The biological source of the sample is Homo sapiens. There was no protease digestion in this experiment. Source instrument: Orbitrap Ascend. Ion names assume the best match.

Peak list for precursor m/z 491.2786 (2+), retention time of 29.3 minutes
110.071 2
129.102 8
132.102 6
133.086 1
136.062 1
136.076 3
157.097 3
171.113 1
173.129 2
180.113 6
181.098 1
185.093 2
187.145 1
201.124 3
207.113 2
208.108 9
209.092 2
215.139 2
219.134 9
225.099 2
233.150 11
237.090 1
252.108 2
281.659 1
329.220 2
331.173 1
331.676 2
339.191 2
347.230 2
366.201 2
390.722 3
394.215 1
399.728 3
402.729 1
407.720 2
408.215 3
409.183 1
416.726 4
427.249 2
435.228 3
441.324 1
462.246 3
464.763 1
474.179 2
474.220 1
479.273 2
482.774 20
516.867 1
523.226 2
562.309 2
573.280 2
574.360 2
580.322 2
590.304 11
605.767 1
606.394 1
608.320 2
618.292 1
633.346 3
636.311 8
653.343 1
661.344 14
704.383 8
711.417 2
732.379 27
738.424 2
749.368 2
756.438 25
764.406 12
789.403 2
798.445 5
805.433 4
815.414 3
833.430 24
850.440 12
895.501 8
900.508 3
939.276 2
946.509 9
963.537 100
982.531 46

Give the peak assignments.
b7-NH3 732.379
y7 756.438
b8-NH3 833.430
b6-NH3 661.344
y2 233.150
b5-NH3 590.304
b2-H2O 208.108
y1 132.102
b8-H2O²⁺ 416.726
b4-NH3 462.246
y2-H2O 215.139
b7-H2O²⁺ 366.201
b4 479.273
b2-NH3 209.092
y8²⁺ 427.249
y7-H2O 738.424
b6-NH3²⁺ 331.173

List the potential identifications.
QPPRQAATL
Match confidence: 0.99
Other contenders: nothing close
Apparently also in the isolation window: SPSHNLKSL/2 at m/z 491.77, with b2 185.093, y2 219.134, y3 347.230, b4 409.183, b5 523.226, y5 574.360, b6 636.311, y6 711.417, b7 764.406, y7 798.445, y8 895.501